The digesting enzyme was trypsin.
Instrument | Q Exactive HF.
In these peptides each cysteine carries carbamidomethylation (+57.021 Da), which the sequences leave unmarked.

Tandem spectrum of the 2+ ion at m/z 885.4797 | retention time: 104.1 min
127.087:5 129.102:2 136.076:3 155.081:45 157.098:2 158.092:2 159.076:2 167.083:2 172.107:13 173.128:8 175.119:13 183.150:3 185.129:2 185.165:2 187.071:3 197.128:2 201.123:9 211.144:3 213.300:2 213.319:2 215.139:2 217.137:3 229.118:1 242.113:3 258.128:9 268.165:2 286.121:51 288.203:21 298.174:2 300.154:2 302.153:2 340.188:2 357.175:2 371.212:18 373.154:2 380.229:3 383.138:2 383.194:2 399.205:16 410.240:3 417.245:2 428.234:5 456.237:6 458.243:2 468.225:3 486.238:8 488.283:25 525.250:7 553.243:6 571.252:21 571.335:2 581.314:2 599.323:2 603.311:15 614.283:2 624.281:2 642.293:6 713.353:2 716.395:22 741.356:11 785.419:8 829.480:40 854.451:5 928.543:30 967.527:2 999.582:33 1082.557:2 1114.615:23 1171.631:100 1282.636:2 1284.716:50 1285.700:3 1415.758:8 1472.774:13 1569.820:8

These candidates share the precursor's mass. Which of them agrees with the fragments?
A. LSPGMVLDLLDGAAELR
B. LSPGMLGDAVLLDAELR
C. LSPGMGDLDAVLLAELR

Final answer: B, LSPGMLGDAVLLDAELR. b and y ion matches: 12 for A, 20 for B and 13 for C.

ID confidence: 0.99
Labelled peaks: internal PG-CO (127.09) | internal PG (155.08) | y1-NH3 (158.09) | internal DA-CO (159.08) | a2 (173.13) | y1 (175.12) | internal DA (187.07) | b2 (201.12) | internal LD (229.12) | internal SPG (242.11) | internal PGM (286.12) | y2 (288.20) | b3 (298.17) | internal LDA (300.15) | internal GML (302.15) | internal LGDA (357.18) | internal SPGM (373.15) | internal PGML (399.21) | y3 (417.25) | a5 (458.24) | b5-H2O (468.23) | b5 (486.24) | y4 (488.28) | internal PGMLGD (571.25) | b6-H2O (581.31) | b6 (599.32) | y5 (603.31) | y6 (716.40) | y15++ (785.42) | y7 (829.48) | y8 (928.54) | y9 (999.58) | y10 (1114.62) | y11 (1171.63) | y12 (1284.72) | y13 (1415.76) | y14 (1472.77) | y15 (1569.82)